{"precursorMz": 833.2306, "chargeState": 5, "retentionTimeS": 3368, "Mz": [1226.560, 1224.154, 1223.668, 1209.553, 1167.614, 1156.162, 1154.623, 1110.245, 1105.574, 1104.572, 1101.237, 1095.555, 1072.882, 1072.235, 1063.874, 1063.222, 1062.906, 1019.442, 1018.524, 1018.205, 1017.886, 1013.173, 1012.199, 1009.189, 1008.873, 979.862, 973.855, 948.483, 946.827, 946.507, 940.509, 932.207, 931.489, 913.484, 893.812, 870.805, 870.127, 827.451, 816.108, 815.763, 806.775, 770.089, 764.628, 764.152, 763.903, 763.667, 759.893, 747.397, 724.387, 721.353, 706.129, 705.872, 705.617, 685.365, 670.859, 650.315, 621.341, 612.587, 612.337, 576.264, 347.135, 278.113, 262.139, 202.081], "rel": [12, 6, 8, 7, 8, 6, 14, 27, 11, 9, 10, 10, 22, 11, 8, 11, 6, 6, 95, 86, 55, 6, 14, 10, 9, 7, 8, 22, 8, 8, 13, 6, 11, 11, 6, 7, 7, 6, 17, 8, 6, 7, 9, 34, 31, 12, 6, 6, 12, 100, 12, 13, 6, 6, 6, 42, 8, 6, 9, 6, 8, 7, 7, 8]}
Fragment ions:
- 262.139: y2
- 650.315: y5
- 721.353: y6
- 948.483: y8
- 1226.560: y10
- 202.081: b2
- 827.451: b15²⁺
- 931.489: b17²⁺
- 621.341: b17³⁺
- 1154.623: b21²⁺
- 770.089: b21³⁺
- 815.763: b22³⁺
- 870.127: b23³⁺
- 893.812: b24³⁺
- 946.507: b26³⁺
- 1072.235: b29³⁺
- 1110.245: b30³⁺
- 576.264: y4-NH3
- 1209.553: y10-NH3
- 1095.555: b10-NH3
- 1223.668: b11-NH3
- 612.337: b11-NH3²⁺
- 347.135: int AGW(+31.99)
Candidate: SNNFQKPKPAKGKVEAHFSLVHYAGTVDYNIAGW(+31.99)LDK 40% / another sequence or form 60%
Neutral mass: 4161.117 Da

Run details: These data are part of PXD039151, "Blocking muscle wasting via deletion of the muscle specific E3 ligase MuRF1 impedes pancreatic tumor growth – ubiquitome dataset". Sample organism: Mus musculus. Sample details: material: tibialis anterior muscle (pooled); extract: diGly (K-ε-GG) ubiquitin remnant peptide enrichment. Digestion protease: trypsin. Fragmentation by HCD; spectra measured on Orbitrap Fusion Lumos.